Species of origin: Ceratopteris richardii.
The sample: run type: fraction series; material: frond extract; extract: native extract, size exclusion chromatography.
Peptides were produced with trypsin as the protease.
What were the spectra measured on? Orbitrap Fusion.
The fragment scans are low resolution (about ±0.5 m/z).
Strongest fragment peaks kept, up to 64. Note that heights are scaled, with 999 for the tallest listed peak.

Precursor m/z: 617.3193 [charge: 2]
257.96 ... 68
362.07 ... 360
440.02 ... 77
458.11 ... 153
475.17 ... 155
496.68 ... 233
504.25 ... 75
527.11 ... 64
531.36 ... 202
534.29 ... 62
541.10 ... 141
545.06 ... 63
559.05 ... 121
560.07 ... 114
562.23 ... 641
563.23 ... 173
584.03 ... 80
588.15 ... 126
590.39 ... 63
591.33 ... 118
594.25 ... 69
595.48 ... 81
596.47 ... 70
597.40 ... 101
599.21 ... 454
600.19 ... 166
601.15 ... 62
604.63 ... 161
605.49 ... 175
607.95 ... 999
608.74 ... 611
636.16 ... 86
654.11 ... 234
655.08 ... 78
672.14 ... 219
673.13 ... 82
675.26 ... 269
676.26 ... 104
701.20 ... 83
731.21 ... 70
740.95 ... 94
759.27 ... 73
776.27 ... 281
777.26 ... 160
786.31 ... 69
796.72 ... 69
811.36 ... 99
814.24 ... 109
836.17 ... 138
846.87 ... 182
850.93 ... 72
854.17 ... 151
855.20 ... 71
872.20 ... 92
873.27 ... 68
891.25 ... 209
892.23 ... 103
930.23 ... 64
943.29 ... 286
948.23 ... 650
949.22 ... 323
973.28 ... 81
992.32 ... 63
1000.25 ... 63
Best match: N[+0.9840]GLGDTISITNK
Assignment confidence: very high
Alternatives: none found
Molecular formula: C51H88N14O21
Monoisotopic mass: 1232.6248 Da
Precursor error: -0.6 ppm
Intensity explained: 55%
Source protein: glucose-6-phosphate 1-epimerase (KP509_06G039000, A0A8T2UM50)
Residues: 290-301
Protein's organism: Ceratopteris richardii
Order not shown by the fragments: N1-G2, N11-K12
Assigned peaks: [(257.96, "a3"), (362.07, "y3"), (440.02, "b5-H2O"), (458.11, "b5"), (475.17, "y4"), (531.36, "y10++"), (541.10, "b6-H2O"), (559.05, "b6"), (562.23, "y5"), (563.23, "y5 isotope"), (607.95, "precursor-H2O++"), (654.11, "b7-H2O"), (672.14, "b7"), (673.13, "b7 isotope"), (675.26, "y6"), (676.26, "y6 isotope"), (731.21, "a8"), (776.27, "y7"), (777.26, "y7 isotope"), (872.20, "b9"), (891.25, "y8"), (892.23, "y8 isotope"), (948.23, "y9"), (949.22, "y9 isotope"), (973.28, "b10")]